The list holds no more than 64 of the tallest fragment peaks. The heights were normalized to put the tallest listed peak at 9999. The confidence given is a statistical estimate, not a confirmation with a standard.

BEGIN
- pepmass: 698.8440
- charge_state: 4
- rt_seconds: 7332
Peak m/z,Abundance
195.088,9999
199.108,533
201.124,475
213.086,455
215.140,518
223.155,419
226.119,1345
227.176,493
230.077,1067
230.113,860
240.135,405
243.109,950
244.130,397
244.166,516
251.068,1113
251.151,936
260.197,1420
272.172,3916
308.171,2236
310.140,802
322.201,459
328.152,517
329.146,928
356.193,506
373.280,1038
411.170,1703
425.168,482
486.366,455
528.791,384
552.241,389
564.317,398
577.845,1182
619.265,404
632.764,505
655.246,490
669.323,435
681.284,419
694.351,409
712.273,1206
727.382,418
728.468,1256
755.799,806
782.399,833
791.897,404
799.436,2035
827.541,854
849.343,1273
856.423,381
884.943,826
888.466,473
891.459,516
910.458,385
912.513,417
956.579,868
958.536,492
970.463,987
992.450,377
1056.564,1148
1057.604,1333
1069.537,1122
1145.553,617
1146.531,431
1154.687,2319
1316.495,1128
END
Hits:
#1 HIEDC[Carbamidomethyl]GHWTQMDKPTEVNQILIK [0.99]
PTMs: carbamidomethylation on C5; Elemental formula: C121H190N34O38S2; Calculated mass: 2791.3422 Da; Mass error: +1.7 ppm; Matched intensity: 29%; Bonds covered: 13 of 22; Source protein: Bifunctional epoxide hydrolase 2 (EPHX2, P34913); Protein positions: 518-540; Organism: Homo sapiens; Neutral mass: 2791.347 Da; Order not shown by the fragments: H1-I2, E3-C5, W8-Q10, M11-D12, P14-T15, N18-Q19, I22-K23
Explained peaks: a2 = 223.155, b2 = 251.151, y2 = 260.197, internal PTE-H2O = 310.140, internal PTE = 328.152, internal NQI = 356.193, y3 = 373.280, b7++ = 425.168, y4 = 486.366, y10++ = 577.845, b10++ = 632.764, b5 = 655.246, internal PTEVNQ = 669.323, precursor-H2O++++ = 694.351, b6 = 712.273, y6 = 728.468, b12++ = 755.799, y7 = 827.541, b7 = 849.343, y8 = 956.579, y10 = 1154.687

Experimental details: The analysed material came from Homo sapiens. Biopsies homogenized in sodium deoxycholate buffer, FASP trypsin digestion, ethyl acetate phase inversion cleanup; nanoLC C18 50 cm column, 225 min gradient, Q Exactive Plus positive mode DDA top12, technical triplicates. The sample: material: colon mucosa biopsy (sigmoid); clinical group: ulcerative colitis (non-inflamed tissue); method: nanoLC C18, Q Exactive Plus, positive DDA, label-free. Acquired with HCD fragmentation.